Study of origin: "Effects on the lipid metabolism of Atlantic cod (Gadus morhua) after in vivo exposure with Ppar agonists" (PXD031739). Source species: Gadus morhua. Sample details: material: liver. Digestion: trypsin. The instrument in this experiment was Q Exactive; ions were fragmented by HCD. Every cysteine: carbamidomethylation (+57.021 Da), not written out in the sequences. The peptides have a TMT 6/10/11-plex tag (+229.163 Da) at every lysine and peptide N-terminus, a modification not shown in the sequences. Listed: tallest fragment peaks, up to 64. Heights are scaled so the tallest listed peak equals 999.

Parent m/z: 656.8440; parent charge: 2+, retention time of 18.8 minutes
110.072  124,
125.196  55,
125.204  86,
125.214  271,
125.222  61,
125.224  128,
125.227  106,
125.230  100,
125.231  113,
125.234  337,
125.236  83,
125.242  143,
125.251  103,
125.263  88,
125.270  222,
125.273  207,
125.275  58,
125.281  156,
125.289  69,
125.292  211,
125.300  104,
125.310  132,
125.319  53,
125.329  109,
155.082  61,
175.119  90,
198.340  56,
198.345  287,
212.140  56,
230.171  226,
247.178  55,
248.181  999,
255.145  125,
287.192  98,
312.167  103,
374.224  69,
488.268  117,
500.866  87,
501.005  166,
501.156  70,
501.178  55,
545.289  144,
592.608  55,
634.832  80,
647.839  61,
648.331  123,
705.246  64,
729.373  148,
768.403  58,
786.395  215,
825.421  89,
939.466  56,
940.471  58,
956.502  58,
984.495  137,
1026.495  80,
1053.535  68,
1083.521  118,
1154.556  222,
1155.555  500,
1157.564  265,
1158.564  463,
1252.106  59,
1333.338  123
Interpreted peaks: 175.12 = y1 +R | 768.40 = y8 | 825.42 = y9 +G | 939.47 = y10 +N | 1026.50 = y11 +S | 287.19 = b1 +G | 374.22 = b2 +S | 488.27 = b3 +N | 545.29 = b4 +G | 729.37 = b6 +PS | 786.40 = b7 +G | 984.50 = b9 +PT | 255.15 = y2-NH3 | 312.17 = y3-NH3 | 956.50 = a9 | 647.84 = prec-H2O++ | 648.33 = prec-NH3++ | 230.17 = cleaved tag | 940.47 = y10 13C
Putative peptide: GSNGPSGPTGPR (0.99)
Theoretical neutral mass: 1311.6734 Da; Precursor error: +0.0 ppm; Protein's organism: Gadus morhua; Measured neutral mass: 1311.673 Da; Order not fixed by the main ion series: P5-S6, P8-T9, G10-P11